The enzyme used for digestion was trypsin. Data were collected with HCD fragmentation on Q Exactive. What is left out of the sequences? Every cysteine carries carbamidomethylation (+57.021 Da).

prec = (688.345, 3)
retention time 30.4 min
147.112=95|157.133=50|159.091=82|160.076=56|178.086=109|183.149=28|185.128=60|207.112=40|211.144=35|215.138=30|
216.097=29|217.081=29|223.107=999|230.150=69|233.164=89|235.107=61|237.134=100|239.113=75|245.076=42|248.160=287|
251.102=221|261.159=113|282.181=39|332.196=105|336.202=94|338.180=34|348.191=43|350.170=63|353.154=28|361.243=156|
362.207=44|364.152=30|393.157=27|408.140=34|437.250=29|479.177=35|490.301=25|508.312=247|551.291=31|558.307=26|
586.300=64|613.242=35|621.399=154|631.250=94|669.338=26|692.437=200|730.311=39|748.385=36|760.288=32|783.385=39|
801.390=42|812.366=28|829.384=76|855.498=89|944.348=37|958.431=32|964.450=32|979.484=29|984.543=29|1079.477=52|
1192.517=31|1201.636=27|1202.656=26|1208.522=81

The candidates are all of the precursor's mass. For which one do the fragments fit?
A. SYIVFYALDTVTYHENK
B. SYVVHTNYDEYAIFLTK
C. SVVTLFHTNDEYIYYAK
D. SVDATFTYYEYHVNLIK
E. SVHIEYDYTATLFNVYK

B, which is SYVVHTNYDEYAIFLTK. Matched b and y ions per candidate: 3 for A, 15 for B, 1 for C, 1 for D and 2 for E.

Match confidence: 99%
Identified fragments:
  147.112 y1
  248.160 y2
  361.243 y3
  508.312 y4
  621.399 y5
  692.437 y6
  855.498 y7
  984.543 y8
  251.102 b2
  350.170 b3
  586.300 b5
  801.390 b7
  964.450 b8
  1079.477 b9
  1208.522 b10
  230.150 y2-H2O
  490.301 y4-H2O
  979.484 y16-H2O^2+
  669.338 b6-H2O
  783.385 b7-H2O
  223.107 a2
  558.307 a5
  157.133 internal-AI-CO
  185.128 internal-AI
  207.112 internal-YA-CO
  215.138 internal-LT
  216.097 internal-TN
  217.081 internal-DE-CO
  233.164 internal-IF-CO
  235.107 internal-YA
  237.134 internal-VH
  239.113 internal-HT
  245.076 internal-DE
  261.159 internal-IF
  332.196 internal-AIF
  336.202 internal-VVH
  338.180 internal-VHT
  348.191 internal-YAI
  353.154 internal-HTN
  362.207 internal-YVV
  364.152 internal-EYA
  408.140 internal-YDE
  437.250 internal-VVHT
  479.177 internal-DEYA